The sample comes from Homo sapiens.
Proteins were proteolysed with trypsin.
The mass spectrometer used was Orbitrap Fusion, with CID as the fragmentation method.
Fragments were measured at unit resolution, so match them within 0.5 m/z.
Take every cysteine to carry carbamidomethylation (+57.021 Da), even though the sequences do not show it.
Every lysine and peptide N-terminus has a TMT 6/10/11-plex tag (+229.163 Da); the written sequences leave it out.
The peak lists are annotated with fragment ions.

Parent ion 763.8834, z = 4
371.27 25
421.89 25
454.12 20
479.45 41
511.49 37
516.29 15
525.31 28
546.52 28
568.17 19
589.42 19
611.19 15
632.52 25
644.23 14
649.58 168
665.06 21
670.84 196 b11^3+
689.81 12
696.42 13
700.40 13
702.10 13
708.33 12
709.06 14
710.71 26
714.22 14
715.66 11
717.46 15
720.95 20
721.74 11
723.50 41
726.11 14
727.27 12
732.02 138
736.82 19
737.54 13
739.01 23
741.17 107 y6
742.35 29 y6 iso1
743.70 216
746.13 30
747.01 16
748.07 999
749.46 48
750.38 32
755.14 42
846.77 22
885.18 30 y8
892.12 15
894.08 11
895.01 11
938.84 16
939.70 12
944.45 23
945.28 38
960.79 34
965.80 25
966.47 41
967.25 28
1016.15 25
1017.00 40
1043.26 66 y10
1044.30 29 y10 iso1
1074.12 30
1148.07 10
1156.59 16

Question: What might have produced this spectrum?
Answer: GM(ox)KDDKEEEEDGTGSPQLNNR
Confidence: 99%